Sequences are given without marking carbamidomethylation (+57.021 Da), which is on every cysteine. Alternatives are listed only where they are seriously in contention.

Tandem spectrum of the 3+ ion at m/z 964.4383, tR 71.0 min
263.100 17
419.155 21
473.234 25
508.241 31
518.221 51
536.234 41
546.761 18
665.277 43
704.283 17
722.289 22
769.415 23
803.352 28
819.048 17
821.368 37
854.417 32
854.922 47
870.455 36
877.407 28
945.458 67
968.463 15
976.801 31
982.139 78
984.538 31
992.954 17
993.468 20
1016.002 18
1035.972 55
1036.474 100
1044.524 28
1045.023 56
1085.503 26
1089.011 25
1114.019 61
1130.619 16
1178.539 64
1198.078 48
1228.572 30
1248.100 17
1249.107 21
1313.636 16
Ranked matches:
* DFSSVEGVSM(ox)EPGTFNVFPCYQLHK (confidence 90%)
Modifications: oxidation on M10
Monoisotopic mass: 2890.2942 Da
Matched intensity: 56%
Protein match: Collagen alpha-1(XIV) chain (COL14A1, Q05707)
Order not shown by the fragments: D1-F2, S3-V5, S9-E11, P12-F18, P19-K25
What each peak is: [(1036.474, "y17(2+) 13C"), (945.458, "y7"), (1178.539, "y20(2+)"), (1114.019, "y19(2+)"), (1035.972, "y17(2+)"), (518.221, "b5-H2O"), (854.922, "y14(2+) 13C"), (665.277, "b6"), (536.234, "b5"), (821.368, "b8"), (854.417, "y14(2+)"), (508.241, "a5"), (803.352, "b8-H2O"), (1085.503, "y18(2+)"), (473.234, "y7(2+)"), (419.155, "b4-H2O"), (263.100, "b2"), (704.283, "b7-H2O")]

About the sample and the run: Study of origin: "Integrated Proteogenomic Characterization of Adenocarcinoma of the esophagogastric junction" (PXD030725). Sample: Homo sapiens. The sample: material: esophagogastric junction tissue. The proteins underwent trypsin digestion. The peptides were measured on autoflex.